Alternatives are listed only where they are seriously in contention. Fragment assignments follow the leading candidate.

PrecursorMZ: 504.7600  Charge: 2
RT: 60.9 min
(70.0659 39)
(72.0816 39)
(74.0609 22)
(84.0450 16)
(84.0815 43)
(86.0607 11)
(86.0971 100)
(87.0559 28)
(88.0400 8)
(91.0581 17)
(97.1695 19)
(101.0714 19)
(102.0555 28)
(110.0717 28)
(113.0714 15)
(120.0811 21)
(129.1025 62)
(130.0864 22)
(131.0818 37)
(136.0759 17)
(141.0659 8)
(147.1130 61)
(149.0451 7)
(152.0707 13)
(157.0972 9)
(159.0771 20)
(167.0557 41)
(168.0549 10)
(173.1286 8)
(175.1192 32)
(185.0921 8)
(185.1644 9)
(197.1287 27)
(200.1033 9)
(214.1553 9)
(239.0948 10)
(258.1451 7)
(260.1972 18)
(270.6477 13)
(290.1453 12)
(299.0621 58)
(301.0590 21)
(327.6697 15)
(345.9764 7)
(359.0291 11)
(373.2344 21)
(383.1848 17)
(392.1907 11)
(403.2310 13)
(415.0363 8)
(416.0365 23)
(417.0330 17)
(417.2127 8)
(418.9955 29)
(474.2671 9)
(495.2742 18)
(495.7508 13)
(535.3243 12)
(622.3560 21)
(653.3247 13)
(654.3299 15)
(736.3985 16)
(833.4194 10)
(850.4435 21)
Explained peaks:
* 147.11 = y1
* 260.20 = y2
* 535.32 = y4
* 622.36 = y5
* 736.40 = y6
* 850.44 = y7
* 159.08 = b2
* 129.10 = y1-18
* 130.09 = y1-17
* 833.42 = y7-17
* 417.21 = y7-17^2
* 141.07 = b2-18
* 131.08 = a2
* 495.75 = p-18^2
* 74.06 = immonium T
* 84.05 = immonium Q-17
* 84.08 = immonium K-17
* 86.10 = immonium L/I
* 87.06 = immonium N
* 101.07 = immonium Q
* 120.08 = immonium F
What it could be: {"GTNNSFQIK": "99%"}
Mods: none
Formula: C43H69N13O15
Mass error: +1.8 ppm
Protein: Dual 3',5'-cyclic-AMP and -GMP phosphodiesterase 11 (Pde11, Q9VJ79)
Protein positions: 906-914
Measured neutral mass: 1007.505 Da

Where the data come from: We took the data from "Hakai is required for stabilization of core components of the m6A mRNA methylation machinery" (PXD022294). The sample is from Drosophila melanogaster. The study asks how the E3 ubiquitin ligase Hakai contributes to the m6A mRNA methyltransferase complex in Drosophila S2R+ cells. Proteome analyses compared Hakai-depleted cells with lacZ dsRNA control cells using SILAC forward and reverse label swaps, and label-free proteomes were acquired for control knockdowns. Sample details: strain: S2R+; material: cells; genotype: control knockdown (lacZ dsRNA). Protein cleavage by trypsin. These are HCD spectra acquired on Q Exactive Plus.